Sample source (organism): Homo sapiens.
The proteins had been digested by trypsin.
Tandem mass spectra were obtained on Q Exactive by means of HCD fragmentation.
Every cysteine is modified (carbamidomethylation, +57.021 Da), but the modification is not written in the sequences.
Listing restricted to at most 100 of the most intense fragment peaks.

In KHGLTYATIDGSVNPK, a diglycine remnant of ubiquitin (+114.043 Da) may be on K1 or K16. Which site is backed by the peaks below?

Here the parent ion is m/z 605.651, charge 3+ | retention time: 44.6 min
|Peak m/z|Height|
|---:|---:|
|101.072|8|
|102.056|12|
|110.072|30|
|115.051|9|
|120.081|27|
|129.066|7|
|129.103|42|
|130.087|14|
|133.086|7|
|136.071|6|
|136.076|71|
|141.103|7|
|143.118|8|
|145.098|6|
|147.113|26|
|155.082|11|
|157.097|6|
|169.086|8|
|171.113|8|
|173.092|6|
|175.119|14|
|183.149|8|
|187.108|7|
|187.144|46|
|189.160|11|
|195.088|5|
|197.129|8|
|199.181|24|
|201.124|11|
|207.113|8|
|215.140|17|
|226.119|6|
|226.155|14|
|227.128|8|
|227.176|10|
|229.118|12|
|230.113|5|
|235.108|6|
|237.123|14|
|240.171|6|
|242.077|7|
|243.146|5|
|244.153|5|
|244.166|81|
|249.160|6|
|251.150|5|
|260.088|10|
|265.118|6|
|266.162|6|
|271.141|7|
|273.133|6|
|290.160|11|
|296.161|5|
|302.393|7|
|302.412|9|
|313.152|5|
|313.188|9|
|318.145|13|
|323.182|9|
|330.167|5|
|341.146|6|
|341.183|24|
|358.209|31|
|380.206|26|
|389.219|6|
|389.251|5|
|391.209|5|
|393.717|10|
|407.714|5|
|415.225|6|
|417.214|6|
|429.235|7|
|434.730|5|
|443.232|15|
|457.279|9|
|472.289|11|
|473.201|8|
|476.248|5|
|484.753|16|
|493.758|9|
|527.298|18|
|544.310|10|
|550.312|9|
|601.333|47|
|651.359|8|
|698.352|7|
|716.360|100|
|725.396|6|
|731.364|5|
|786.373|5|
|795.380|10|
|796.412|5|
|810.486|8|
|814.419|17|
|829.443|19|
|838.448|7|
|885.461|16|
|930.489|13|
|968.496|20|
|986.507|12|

The modified residue is K1: K[GG]HGLTYATIDGSVNPK. y2 at 244.166, y6 at 601.333 and y7 at 716.360 will fit K1 but will not fit K16.

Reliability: confident
Ion assignments: 716.360 = y7; 244.166 = y2; 136.076 = Y immonium; 601.333 = y6; 187.144 = int(LT-CO); 129.103 = y1-H2O; 358.209 = y3; 110.072 = H immonium; 380.206 = b2; 147.113 = y1; 341.183 = y3-NH3; 968.496 = b8-H2O; 829.443 = y8; 814.419 = b6; 215.140 = int(LT); 885.461 = b7; 484.753 = b8-H2O²⁺; 443.232 = b7²⁺; 226.155 = y2-H2O; 130.087 = y1-NH3; 237.123 = int(TY-CO); 930.489 = y9; 986.507 = b8; 229.118 = int(ID); 201.124 = int(ID-CO); 155.082 = int(AT-H2O); 544.310 = y5; 260.088 = int(DGS); 550.312 = b4; 493.758 = b8²⁺; 457.279 = y4; 651.359 = b5; 197.129 = int(LT-H2O); 207.113 = int(YA-CO); 171.113 = int(GL); 143.118 = int(GL-CO); 698.352 = y7-H2O; 242.077 = int(DGS-H2O); 187.108 = int(SV); 173.092 = int(AT); 265.118 = int(TY); 235.108 = int(YA); 415.225 = y8²⁺; 145.098 = int(AT-CO); 407.714 = b6²⁺; 195.088 = int(HG); 796.412 = b6-H2O; 330.167 = int(TID)